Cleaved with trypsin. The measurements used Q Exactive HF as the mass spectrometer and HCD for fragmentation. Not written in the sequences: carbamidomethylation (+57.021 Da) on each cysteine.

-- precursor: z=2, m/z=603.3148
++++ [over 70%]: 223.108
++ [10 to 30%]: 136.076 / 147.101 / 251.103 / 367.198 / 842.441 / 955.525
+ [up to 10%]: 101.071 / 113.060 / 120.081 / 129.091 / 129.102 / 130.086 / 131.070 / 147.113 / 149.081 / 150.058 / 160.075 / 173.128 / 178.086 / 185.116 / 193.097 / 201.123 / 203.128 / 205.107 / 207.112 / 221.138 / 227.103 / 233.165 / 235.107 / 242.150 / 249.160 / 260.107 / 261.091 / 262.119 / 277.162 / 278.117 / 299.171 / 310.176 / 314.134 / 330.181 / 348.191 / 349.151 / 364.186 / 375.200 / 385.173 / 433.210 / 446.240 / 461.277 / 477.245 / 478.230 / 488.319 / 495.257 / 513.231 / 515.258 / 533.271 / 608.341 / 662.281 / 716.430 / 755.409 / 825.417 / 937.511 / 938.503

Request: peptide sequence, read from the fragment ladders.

The precursor m/z of 603.3148 at charge 2+ translates to a neutral mass of 1204.615 Da.

The y ions, taken from the C-terminus, build up from water plus a proton (19.018):
y1 147.113: +128.095 = K
y2 310.176: +163.063 = Y
y3 367.198: +57.022 = G
y4 495.257: +128.059 = Q
y5 608.341: +113.084 = L/I
y6 755.409: +147.068 = F
y7 842.441: +87.032 = S
y8 955.525: +113.084 = L/I
Subtracting the last y ion from MH+: 250.10 = maybe S + Y; order not shown

The b series is read from the N-terminus and starts from a proton (1.007):
b2 251.103: +250.096 = maybe S + Y; order not shown
b3 364.186: +113.083 = L/I

Sequence with mass gaps: [250.096 Da]LSFLQGYK. Mass does not tell L from I, so L stands for either.

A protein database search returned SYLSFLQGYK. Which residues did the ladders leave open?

Gap 250.096 -> SY (250.095)
Peptide mass: 1204.613 Da (calculated).

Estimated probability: 0.99
Peak labels:
147.11  y1
310.18  y2
367.20  y3
495.26  y4
608.34  y5
755.41  y6
842.44  y7
955.53  y8
251.10  b2
364.19  b3
129.10  y1-H2O
130.09  y1-NH3
477.25  y4-H2O
478.23  y4-NH3
825.42  y7-NH3
937.51  y8-H2O
938.50  y8-NH3
433.21  b4-H2O
223.11  a2
173.13  int. LS-CO
201.12  int. LS
207.11  int. SF-CO
235.11  int. SF
242.15  int. LQ
299.17  int. LQG
330.18  int. LSF-H2O
348.19  int. LSF
349.15  int. QGY
446.24  int. FLQG
461.28  int. LSFL
101.07  Q immonium
120.08  F immonium
136.08  Y immonium